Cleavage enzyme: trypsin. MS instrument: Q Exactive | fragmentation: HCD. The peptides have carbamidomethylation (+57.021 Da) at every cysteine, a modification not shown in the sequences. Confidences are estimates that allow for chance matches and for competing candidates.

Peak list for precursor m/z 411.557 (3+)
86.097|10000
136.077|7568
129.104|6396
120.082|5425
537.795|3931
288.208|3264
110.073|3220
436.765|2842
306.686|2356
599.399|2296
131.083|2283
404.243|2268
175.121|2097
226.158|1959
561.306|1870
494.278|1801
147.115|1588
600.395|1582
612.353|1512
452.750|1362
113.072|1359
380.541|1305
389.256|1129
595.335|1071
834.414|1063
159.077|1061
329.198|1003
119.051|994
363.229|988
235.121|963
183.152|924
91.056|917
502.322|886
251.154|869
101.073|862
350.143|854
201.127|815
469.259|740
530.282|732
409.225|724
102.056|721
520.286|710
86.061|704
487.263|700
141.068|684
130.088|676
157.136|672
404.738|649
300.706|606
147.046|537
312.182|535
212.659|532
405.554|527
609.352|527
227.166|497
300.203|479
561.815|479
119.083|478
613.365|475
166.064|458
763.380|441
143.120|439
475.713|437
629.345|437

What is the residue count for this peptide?
Number of residues: 11.

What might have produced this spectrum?
- GTSDFLPSRPR (confidence 99%)

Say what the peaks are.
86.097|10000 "imm. L/I"
136.077|7568 "none"
129.104|6396 "none"
120.082|5425 "imm. F"
537.795|3931 "y9^2"
288.208|3264 "none"
110.073|3220 "none"
436.765|2842 "y7^2"
306.686|2356 "y5^2"
599.399|2296 "none"
131.083|2283 "a2"
404.243|2268 "none"
175.121|2097 "y1"
226.158|1959 "none"
561.306|1870 "none"
494.278|1801 "y8^2"
147.115|1588 "none"
600.395|1582 "none"
612.353|1512 "none"
452.750|1362 "none"
113.072|1359 "none"
380.541|1305 "none"
389.256|1129 "none"
595.335|1071 "y5-NH3"
834.414|1063 "none"
159.077|1061 "b2"
329.198|1003 "none"
119.051|994 "none"
363.229|988 "y6^2"
235.121|963 "none"
183.152|924 "none"
91.056|917 "none"
502.322|886 "none"
251.154|869 "none"
101.073|862 "none"
350.143|854 "none"
201.127|815 "none"
469.259|740 "none"
530.282|732 "none"
409.225|724 "none"
102.056|721 "none"
520.286|710 "none"
86.061|704 "none"
487.263|700 "none"
141.068|684 "b2-H2O"
130.088|676 "none"
157.136|672 "none"
404.738|649 "none"
300.706|606 "none"
147.046|537 "none"
312.182|535 "none"
212.659|532 "none"
405.554|527 "precursor-H2O^3"
609.352|527 "none"
227.166|497 "none"
300.203|479 "none"
561.815|479 "none"
119.083|478 "none"
613.365|475 "none"
166.064|458 "none"
763.380|441 "none"
143.120|439 "none"
475.713|437 "none"
629.345|437 "none"

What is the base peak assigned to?
The peak at m/z 86.097 is imm. L/I: the immonium ion of leucine or isoleucine.